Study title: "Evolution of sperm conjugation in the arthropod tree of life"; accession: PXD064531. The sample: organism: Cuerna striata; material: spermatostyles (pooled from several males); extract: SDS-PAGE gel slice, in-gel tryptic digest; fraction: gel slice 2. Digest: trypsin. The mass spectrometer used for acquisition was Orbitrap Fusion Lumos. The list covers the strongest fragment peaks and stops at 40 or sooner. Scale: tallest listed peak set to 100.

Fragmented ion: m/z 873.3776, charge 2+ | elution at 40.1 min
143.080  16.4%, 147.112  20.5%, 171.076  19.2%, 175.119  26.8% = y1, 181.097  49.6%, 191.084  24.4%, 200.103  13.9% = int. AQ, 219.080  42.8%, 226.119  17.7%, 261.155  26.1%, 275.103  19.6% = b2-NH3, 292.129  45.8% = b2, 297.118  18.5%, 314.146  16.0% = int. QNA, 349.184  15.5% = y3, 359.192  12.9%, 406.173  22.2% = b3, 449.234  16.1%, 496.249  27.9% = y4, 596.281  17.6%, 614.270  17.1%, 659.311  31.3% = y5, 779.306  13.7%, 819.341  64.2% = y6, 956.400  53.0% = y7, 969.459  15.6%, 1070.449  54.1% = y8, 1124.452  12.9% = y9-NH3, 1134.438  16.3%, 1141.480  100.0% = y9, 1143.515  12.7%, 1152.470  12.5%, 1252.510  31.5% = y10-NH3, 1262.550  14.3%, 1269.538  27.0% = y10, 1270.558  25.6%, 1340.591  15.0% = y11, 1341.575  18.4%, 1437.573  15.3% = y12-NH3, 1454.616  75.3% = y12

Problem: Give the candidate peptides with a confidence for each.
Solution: YQNAQANHC(+57.02)YFSSR (99%)

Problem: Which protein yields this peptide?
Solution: Cilia- and flagella-associated protein 61 N-terminal domain-containing protein (g.27482, A0A1B6FN19, Cuerna arida), residues 1069 to 1082; it is shared, with other genes numbering 1.